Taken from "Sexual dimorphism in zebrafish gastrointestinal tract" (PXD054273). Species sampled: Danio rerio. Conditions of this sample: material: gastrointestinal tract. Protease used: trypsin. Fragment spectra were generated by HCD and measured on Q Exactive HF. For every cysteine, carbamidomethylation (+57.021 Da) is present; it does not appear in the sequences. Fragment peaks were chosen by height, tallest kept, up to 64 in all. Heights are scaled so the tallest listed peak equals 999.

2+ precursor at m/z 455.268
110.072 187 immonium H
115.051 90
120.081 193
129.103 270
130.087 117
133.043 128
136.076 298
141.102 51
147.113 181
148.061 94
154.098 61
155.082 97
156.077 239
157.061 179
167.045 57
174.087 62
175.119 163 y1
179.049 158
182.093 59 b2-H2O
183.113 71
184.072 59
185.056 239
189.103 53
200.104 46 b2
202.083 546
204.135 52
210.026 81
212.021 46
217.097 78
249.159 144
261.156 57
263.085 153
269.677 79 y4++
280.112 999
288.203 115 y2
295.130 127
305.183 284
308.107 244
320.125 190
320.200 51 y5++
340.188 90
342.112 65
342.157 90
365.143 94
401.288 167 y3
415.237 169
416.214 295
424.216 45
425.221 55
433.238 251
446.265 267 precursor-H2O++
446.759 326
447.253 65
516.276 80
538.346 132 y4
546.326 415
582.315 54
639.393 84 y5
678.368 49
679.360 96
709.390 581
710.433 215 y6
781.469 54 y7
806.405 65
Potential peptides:
1. QAATHLLR | 0.99
Mods: none
Molecular formula: C39H68N14O11
Cleavages seen: 7 of 7
Species: Danio rerio
Stretches of unproven order: none